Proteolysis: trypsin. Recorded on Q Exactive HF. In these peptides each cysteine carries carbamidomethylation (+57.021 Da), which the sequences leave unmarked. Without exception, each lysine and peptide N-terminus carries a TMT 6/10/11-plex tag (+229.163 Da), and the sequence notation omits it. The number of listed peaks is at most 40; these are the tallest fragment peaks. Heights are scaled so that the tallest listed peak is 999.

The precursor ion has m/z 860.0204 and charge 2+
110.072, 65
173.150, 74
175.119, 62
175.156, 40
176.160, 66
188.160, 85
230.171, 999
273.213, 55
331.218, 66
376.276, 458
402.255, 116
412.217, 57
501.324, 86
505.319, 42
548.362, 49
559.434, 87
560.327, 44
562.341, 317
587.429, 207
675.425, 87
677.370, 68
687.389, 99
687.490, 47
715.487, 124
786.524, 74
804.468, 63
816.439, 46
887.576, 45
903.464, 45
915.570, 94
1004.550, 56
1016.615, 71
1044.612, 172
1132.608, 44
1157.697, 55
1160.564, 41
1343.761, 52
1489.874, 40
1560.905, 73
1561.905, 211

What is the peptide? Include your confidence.
#1 KQAEEIGEK, almost certain

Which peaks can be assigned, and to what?
230.17 -> tag ion, 376.28 -> y1, 505.32 -> y2, 559.43 -> a1, 562.34 -> y3, 587.43 -> b1, 675.43 -> y4, 687.49 -> a2, 715.49 -> b2, 786.52 -> b3, 804.47 -> y5, 887.58 -> a4, 915.57 -> b4, 1004.55 -> y7, 1016.62 -> a5, 1044.61 -> b5, 1132.61 -> y8, 1157.70 -> b6, 1343.76 -> b8

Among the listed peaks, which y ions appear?
y1, y2, y3, y4, y5, y7 and y8.

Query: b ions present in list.
b1, b2, b3, b4, b5, b6 and b8.

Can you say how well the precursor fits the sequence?
Error +4.6 ppm vs. calculated m/z 860.0164.

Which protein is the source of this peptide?
Plectin (Plec, Q9QXS1), residues 2553 to 2561.